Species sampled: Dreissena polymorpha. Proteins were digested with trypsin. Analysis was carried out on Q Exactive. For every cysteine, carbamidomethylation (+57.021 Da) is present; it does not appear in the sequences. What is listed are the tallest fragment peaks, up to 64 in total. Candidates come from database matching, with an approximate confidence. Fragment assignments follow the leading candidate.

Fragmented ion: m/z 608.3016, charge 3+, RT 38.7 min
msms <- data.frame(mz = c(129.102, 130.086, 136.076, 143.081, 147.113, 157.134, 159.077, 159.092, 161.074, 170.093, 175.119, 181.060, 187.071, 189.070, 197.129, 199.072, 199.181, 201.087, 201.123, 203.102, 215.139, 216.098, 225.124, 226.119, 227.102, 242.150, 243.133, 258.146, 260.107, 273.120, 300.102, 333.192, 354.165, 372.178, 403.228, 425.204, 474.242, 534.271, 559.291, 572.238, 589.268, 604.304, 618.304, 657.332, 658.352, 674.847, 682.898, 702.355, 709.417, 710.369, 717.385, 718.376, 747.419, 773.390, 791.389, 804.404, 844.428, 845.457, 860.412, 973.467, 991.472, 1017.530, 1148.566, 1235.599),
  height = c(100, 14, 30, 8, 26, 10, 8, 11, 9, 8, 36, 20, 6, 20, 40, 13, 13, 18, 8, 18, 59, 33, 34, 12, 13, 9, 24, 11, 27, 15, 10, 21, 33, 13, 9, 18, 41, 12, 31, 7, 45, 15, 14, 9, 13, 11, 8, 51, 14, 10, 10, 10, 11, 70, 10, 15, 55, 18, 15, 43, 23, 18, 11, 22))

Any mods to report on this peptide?
No, none to report.

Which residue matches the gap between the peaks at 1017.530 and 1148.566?
With a residue mass of 131.040, methionine (M) matches the gap of 131.036.

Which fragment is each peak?
147.113 -> y1 +K | 604.304 -> y5 | 717.385 -> y6 +I | 1017.530 -> y9 +GDK | 1148.566 -> y10 +M | 1235.599 -> y11 +S | 618.304 -> y11^2 | 674.847 -> y12^2 +L | 710.369 -> y13^2 +A | 804.404 -> y15^2 +GM | 216.098 -> b2 +SQ | 273.120 -> b3 +G | 129.102 -> y1-18 | 130.086 -> y1-17 | 258.146 -> y2-17 | 199.072 -> b2-17

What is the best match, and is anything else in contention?
SQGMALSMGDKINQSQK
Confidence in the match: probable

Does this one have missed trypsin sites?
The missed-cleavage count is 1, with no cut after K11.